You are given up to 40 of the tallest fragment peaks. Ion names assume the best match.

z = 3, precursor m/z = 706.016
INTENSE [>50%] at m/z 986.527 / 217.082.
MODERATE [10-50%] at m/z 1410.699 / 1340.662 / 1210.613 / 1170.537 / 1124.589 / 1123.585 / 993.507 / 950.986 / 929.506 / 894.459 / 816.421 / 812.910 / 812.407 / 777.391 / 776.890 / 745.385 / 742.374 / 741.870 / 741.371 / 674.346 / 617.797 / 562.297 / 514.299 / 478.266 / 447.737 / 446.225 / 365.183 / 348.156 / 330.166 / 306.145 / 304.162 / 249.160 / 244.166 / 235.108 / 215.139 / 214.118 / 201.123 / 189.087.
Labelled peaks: 304.16 is y2 +ER, 674.35 is y5 +LQE, 745.39 is y6 +A, 816.42 is y7 +A, 929.51 is y8 +L, 986.53 is y9 +G, 1123.59 is y10 +H, 562.30 is y10^2+, 1210.61 is y11 +S, 1410.70 is y13 +AE, 741.37 is y14^2+ +A, 776.89 is y15^2+ +A, 812.41 is y16^2+ +A, 217.08 is b2 +SE, 330.17 is b3 +L, 189.09 is a2, 214.12 is int AAA, 235.11 is int YA, 306.15 is int YAA, 741.87 is y14^2+ M+1, 742.37 is y14^2+ M+2, 777.39 is y15^2+ M+1, 812.91 is y16^2+ M+1, 1124.59 is y10 M+1
Candidate: SELYAAAAESHGLAALQEER
Confidence: very strong, 99%
Alternatives: none
Matched intensity: 68%
Cleavages seen: 14 of 19
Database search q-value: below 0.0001
Source protein: NAD-dependent epimerase/dehydratase domain-containing protein (CT0189, Q8KFY1)
Residues: 224-243
Taxon: Chlorobaculum tepidum
Observed mass: 2115.026 Da

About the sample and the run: Organism of origin: Chlorobaculum tepidum TLS. Conditions of this sample: material: whole cell lysate; time: 40 hours post incubation. Enzyme used for proteolysis: trypsin. Fragmentation was done with HCD.